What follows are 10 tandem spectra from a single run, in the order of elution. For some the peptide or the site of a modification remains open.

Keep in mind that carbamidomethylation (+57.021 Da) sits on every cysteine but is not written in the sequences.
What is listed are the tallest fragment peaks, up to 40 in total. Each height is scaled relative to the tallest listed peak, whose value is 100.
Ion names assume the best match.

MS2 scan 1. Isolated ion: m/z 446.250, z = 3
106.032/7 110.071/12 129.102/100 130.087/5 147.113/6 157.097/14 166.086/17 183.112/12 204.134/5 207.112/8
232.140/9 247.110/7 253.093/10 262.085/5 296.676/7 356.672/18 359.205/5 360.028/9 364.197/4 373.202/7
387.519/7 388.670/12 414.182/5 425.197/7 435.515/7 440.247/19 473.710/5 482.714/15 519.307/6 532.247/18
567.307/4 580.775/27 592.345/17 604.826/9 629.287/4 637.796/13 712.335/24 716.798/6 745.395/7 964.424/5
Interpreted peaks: 147.11 is y_1 +K, 204.13 is y_2 +G, 592.35 is y_5 +PYK, 296.68 is y_5^2, 519.31 is b_4, 745.40 is b_6 +PE, 373.20 is b_6^2, 567.31 is b_9^2 +PYK, 129.10 is y_1-H2O, 130.09 is y_1-NH3, 364.20 is b_6-H2O^2, 207.11 is a_2, 440.25 is precursor-H2O^3
Interpretation: SFRKPEPYKGK, probability 0.90
Formula: C62H97N17O16
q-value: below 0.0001

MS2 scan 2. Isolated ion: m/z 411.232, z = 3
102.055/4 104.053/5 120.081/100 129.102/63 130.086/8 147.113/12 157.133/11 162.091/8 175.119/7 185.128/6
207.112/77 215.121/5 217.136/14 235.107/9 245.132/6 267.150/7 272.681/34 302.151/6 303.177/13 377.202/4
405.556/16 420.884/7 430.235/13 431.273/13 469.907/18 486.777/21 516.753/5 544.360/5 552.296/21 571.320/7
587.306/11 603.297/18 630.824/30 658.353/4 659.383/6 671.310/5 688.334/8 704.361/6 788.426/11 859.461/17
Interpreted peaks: 175.12 is y_1 +R, 303.18 is y_2 +Q, 431.27 is y_3 +K, 544.36 is y_4 +L, 272.68 is y_4^2, 659.38 is y_5 +D, 788.43 is y_6 +E, 859.46 is y_7 +A, 430.24 is y_7^2, 486.78 is y_8^2 +L, 552.30 is y_9^2 +M, 688.33 is b_6, 671.31 is b_6-NH3, 405.56 is precursor-NH3^3, 102.06 is imm(E), 104.05 is imm(M)
Interpretation: KMLAEDLKQR, probability 0.99
Formula: C52H94N16O16S
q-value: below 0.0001

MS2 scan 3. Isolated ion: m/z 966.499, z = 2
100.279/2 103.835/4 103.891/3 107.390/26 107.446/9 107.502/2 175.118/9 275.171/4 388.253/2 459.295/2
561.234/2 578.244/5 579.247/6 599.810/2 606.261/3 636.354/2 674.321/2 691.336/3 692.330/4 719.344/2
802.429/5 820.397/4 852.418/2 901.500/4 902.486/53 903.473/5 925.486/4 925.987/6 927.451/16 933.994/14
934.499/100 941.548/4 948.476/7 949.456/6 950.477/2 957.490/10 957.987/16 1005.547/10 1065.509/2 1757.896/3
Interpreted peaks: 175.12 is y_1 +R, 1005.55 is y_9, 802.43 is y_14^2, 927.45 is b_8, 1757.90 is b_16, 941.55 is y_9-CH4SO, 934.50 is precursor-CH4SO^2, 957.49 is precursor-H2O^2, 957.99 is precursor-NH3^2
Interpretation: VNDREVVDGTVIAM[+15.9949]NKR, probability 0.60

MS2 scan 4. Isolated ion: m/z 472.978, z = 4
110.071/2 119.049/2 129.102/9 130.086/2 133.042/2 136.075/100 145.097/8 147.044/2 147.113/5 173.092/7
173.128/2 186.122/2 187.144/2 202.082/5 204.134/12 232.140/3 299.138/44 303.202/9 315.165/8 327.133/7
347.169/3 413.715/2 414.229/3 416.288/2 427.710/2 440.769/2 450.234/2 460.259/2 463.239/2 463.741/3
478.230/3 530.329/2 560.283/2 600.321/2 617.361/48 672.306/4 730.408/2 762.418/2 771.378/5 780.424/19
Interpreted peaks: 232.14 is y_2 +GR, 347.17 is y_3 +D, 460.26 is y_4 +I, 427.71 is b_8^2, 600.32 is y_6-H2O, 110.07 is imm(H), 133.04 is imm(C(cam)), 136.08 is imm(Y)
Interpretation: KHYPGDGVVTGCGTIDGR, probability 0.60
Probably mixed in: YYSNIVGK (2+), giving 147.11 is y_1, 204.13 is y_2, 303.20 is y_3, 327.13 is b_2, 416.29 is y_4, 530.33 is y_5, 617.36 is y_6, 780.42 is y_7

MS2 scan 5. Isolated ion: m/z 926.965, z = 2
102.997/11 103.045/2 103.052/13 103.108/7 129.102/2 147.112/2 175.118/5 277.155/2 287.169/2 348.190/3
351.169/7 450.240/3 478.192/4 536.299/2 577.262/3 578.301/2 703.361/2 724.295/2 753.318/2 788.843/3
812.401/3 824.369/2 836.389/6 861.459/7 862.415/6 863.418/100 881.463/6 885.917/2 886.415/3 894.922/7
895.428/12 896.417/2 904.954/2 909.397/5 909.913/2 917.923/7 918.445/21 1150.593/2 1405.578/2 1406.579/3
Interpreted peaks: 175.12 is y_1 +R, 703.36 is y_6, 824.37 is b_7, 1150.59 is b_10 +AVR, 918.45 is precursor-NH3^2
Interpretation: ICVNAHEAVRPTGLCR, probability 0.60

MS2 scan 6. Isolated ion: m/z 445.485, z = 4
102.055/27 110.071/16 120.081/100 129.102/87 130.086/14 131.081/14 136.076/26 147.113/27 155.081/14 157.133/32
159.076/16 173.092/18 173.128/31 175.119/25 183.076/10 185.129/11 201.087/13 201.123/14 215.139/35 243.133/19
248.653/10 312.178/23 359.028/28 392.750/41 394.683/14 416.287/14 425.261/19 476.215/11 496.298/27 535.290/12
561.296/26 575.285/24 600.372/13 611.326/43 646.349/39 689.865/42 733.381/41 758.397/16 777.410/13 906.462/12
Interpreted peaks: 147.11 is y_1 +K, 535.29 is y_4 +EKM, 777.41 is y_6 +EI, 906.46 is y_7 +E, 561.30 is y_9^2 +SK, 646.35 is y_11^2 +GL, 689.87 is y_12^2 +S, 733.38 is y_13^2 +S, 243.13 is b_2 +IE, 129.10 is y_1-H2O, 130.09 is y_1-NH3, 215.14 is a_2, 102.06 is imm(E)
Interpretation: IEASSGLSKEEIEKMK, probability 0.99
Formula: C75H131N19O28S
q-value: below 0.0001
Probably mixed in: M[+15.9949]KAEVFDALHR (3+), giving 175.12 is y_1, 312.18 is y_2, 425.26 is y_3, 476.22 is b_4, 496.30 is y_4, 575.29 is b_5, 611.33 is y_5, 758.40 is y_6

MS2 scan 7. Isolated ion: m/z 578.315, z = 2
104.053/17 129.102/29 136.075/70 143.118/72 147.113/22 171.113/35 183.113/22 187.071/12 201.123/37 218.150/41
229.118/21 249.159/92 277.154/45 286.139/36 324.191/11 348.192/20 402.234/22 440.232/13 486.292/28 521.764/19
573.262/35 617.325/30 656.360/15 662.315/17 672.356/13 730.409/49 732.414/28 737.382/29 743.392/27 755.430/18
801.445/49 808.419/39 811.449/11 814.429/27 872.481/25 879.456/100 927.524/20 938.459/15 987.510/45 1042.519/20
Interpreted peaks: 147.11 is y_1 +K, 486.29 is y_4 +PEL, 672.36 is y_6 +AD, 743.39 is y_7 +A, 814.43 is y_8 +A, 229.12 is b_2 +EV, 129.10 is y_1-H2O, 324.19 is b_3-H2O, 201.12 is a_2
Interpretation: EVLAAADPELK, probability 0.99
Formula: C51H86N12O18
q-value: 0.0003
Probably mixed in: GLDAALNDAVAK (2+), giving 171.11 is b_2, 218.15 is y_2, 286.14 is b_3, 617.33 is y_6, 730.41 is y_7, 801.45 is y_8, 872.48 is y_9, 987.51 is y_10

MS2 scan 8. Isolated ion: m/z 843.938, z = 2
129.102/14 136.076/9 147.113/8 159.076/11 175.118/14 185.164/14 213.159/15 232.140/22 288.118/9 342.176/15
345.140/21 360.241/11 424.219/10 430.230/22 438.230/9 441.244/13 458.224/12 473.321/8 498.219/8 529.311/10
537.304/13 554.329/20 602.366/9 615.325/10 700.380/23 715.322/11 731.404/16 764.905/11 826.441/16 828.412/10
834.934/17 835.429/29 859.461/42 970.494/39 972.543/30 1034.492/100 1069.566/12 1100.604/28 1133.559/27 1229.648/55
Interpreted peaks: 175.12 is y_1 +R, 232.14 is y_2 +G, 473.32 is y_4 +LK, 602.37 is y_5 +E, 731.40 is y_6 +E, 859.46 is y_7 +Q, 972.54 is y_8 +I, 1100.60 is y_9 +Q, 1229.65 is y_10 +E, 615.33 is y_10^2, 700.38 is y_12^2 +GI, 764.91 is y_13^2 +E, 159.08 is b_2 +TG, 288.12 is b_3 +E, 345.14 is b_4 +G, 458.22 is b_5 +I, 715.32 is b_7 +EQ, 828.41 is b_8 +I, 430.23 is a_5, 834.93 is precursor-H2O^2, 835.43 is precursor-NH3^2
Interpretation: TGEGIEQIQEELKGR, probability 0.99
Formula: C70H119N21O27
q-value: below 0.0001

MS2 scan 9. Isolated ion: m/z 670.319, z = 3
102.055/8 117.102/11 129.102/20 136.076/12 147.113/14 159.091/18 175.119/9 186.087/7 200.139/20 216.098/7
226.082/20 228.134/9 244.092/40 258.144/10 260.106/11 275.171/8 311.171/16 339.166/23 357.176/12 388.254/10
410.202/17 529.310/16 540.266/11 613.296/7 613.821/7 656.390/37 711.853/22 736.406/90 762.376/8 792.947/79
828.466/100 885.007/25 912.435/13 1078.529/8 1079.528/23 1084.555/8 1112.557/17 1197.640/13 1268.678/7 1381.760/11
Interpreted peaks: 175.12 is y_1 +R, 529.31 is y_4 +PEK, 711.85 is y_12^2, 762.38 is y_13^2 +T, 912.44 is y_15^2 +WN, 186.09 is b_2 +AN, 102.06 is imm(E), 136.08 is imm(Y), 159.09 is imm(W)
Interpretation: ANWNTPSFDGNYLPEKR, probability 0.90
Formula: C90H129N25O28
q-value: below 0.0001

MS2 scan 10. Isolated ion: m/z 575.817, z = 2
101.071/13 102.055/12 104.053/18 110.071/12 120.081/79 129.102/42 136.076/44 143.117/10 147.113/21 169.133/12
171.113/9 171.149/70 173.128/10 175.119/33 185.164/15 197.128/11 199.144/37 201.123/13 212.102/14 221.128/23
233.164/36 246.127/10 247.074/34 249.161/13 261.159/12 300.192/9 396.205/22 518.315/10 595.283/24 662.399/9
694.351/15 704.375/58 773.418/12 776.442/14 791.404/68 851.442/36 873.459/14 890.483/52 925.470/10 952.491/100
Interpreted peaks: 175.12 is y_1 +R, 518.32 is y_4 +VML, 704.38 is y_6 +GE, 851.44 is y_7 +F, 952.49 is y_8 +T, 199.14 is b_2 +VV, 300.19 is b_3 +T, 171.15 is a_2, 173.13 is int VT-CO, 201.12 is int VT, 102.06 is imm(E), 104.05 is imm(M), 120.08 is imm(F)
Interpretation: VVTFGEVMLR, probability 0.99
Formula: C52H87N13O14S
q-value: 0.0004

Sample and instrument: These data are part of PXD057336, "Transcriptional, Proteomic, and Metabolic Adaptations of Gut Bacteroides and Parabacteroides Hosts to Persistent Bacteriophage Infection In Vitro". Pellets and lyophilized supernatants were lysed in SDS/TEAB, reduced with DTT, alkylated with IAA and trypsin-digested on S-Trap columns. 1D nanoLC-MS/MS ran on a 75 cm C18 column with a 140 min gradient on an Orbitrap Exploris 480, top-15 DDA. Digestion: trypsin. MS/MS on Orbitrap Exploris 480, fragmentation by HCD.